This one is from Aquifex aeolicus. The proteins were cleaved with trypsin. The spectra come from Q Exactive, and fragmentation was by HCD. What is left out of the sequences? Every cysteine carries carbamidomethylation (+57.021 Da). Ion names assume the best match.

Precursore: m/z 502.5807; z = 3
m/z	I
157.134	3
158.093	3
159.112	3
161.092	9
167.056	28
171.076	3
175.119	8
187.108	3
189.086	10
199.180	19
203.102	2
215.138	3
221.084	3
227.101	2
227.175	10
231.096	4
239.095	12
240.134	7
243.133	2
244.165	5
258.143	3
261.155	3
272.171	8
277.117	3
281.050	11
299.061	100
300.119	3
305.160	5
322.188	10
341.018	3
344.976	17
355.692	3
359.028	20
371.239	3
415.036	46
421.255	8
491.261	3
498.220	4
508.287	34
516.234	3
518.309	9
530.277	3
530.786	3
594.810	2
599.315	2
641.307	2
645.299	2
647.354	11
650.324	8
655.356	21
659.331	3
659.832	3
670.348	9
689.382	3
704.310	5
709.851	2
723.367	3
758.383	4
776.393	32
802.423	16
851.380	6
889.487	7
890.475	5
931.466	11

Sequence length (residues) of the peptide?
12 residues.

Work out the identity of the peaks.
y1-NH3 (158.093); a2 (161.092); b2-H2O (171.076); y1 (175.119); b2 (189.086); b3-H2O (300.119); y2-NH3 (305.160); y2 (322.188); y3 (421.255); y4-NH3 (491.261); y4 (508.287); internal-EEKE (516.234); y9++ (594.810); y10-H2O++ (650.324); y5 (655.356); y10++ (659.331); y10++ 13C (659.832); b6 (704.310); y11++ (709.851); y6 (802.423); b7 (851.380); y7 (931.466)

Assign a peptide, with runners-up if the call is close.
STEEKEFFSVFR
Probability: 0.99